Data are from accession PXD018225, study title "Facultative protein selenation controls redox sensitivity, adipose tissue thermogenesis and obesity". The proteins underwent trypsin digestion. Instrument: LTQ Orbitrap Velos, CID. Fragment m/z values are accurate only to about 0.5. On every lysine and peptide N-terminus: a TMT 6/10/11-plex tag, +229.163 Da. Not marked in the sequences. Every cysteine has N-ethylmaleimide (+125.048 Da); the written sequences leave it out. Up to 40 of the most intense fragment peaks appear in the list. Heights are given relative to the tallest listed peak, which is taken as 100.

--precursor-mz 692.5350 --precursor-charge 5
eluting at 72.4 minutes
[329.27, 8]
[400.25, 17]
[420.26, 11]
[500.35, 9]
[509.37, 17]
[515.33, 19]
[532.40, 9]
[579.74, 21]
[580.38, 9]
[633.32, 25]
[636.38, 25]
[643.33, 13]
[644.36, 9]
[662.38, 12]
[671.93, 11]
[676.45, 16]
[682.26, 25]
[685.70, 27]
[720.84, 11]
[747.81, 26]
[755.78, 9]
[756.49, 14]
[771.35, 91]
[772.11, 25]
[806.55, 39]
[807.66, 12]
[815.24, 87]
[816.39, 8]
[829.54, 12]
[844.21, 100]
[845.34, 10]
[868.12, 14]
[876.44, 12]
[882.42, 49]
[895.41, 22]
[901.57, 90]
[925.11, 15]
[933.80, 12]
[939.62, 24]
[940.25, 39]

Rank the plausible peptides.
VADQDGDSMATREELTAFLHPEEFPHMR (prob. 0.99)

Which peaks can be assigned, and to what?
| m/z | ion |
|---|---|
| 771.35 | y(19) 3+ |
| 844.21 | y(21) 3+ |
| 882.42 | y(22) 3+ |
| 939.62 | y(24) 3+ |
| 329.27 | b(1) |
| 400.25 | b(2) |
| 515.33 | b(3) |
| 643.33 | b(4) |
| 868.12 | b(14) 2+ |
| 806.55 | b(20) 3+ or y(13) 2+ |

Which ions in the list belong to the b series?
b1, b2, b3, b4 and b14.

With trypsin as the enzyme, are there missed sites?
Yes, 1; the enzyme did not cut after R12.